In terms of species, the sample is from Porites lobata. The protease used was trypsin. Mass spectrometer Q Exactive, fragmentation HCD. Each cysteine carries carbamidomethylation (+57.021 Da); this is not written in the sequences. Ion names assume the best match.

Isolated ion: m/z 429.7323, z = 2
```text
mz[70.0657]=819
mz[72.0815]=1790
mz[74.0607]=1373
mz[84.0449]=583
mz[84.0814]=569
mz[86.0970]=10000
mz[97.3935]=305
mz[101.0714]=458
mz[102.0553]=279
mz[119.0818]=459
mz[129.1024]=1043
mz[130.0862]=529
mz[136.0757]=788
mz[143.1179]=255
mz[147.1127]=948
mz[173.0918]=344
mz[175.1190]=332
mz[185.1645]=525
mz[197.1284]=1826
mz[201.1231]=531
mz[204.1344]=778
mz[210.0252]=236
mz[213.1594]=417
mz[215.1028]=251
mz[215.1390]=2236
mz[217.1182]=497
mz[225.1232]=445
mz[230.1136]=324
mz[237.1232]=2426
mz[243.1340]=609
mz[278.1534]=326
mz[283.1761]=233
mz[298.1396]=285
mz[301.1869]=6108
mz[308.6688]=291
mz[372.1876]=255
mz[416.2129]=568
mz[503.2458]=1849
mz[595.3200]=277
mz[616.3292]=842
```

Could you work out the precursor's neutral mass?
Neutral mass = 2 × (m/z − 1.00728) = 857.450 Da.

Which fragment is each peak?
70.0657,imm. P
84.0449,imm. E-H2O
84.0814,imm. K-NH3
86.0970,imm. L/I
102.0553,a1+
129.1024,y1-H2O+
130.0862,y1-NH3+
147.1127,y1+
201.1231,internal LS
204.1344,y2+
215.1390,a2+
225.1232,b2-H2O+
243.1340,b2+
283.1761,y3-H2O+
301.1869,y3+
308.6688,y6++
416.2129,y4+
503.2458,y5+
616.3292,y6+

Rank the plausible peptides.
* ELLSDPGK | high, 99%

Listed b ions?
b2.

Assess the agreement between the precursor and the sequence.
The calculated m/z is 429.7320, so the error is +0.7 ppm.